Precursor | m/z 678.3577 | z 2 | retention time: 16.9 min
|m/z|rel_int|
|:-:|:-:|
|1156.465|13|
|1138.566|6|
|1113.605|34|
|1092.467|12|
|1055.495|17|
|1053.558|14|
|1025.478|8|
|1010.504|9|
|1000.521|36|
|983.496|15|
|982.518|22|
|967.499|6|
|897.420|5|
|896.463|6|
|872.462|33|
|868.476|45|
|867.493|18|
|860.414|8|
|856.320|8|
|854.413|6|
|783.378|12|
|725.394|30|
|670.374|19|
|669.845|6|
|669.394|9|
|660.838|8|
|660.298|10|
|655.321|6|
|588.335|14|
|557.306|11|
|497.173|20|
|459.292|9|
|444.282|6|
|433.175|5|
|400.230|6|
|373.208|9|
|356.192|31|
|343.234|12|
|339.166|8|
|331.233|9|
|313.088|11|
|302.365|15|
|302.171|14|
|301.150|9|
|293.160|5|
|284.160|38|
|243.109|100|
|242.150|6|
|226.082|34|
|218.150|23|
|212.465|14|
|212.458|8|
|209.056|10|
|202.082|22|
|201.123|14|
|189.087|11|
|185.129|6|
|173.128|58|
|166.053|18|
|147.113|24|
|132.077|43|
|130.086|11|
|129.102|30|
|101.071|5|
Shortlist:
1. NQIQFHEQLAK (0.99)
PTMs: none | Elemental formula: C60H94N18O18 | Theoretical neutral mass: 1354.6993 Da | Error: +1.1 ppm | Intensity explained: 49% | Backbone bonds with an ion: 9 of 10 | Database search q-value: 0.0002 | Observed mass: 1354.701 Da | Residues whose order the peaks leave open: N1-Q2
Labelled peaks:
101.071 imm(Q)
129.102 y_1-H2O
130.086 y_1-NH3
147.113 y_1
185.129 internal-LA
201.123 y_2-NH3
218.150 y_2
226.082 b_2-NH3
242.150 internal-QI
243.109 b_2
331.233 y_3
339.166 b_3-NH3
356.192 b_3
459.292 y_4
557.306 y_9 2+
588.335 y_5
669.845 precursor-NH3 2+
725.394 y_6
872.462 y_7
897.420 b_7
982.518 y_8-H2O
983.496 y_8-NH3
1000.521 y_8
1025.478 b_8
1113.605 y_9
1138.566 b_9

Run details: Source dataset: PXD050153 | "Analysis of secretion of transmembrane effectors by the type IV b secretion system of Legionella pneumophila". Derived from Legionella pneumophila. Proteins were cut into peptides with trypsin. MS instrument: Q Exactive | fragmentation: HCD.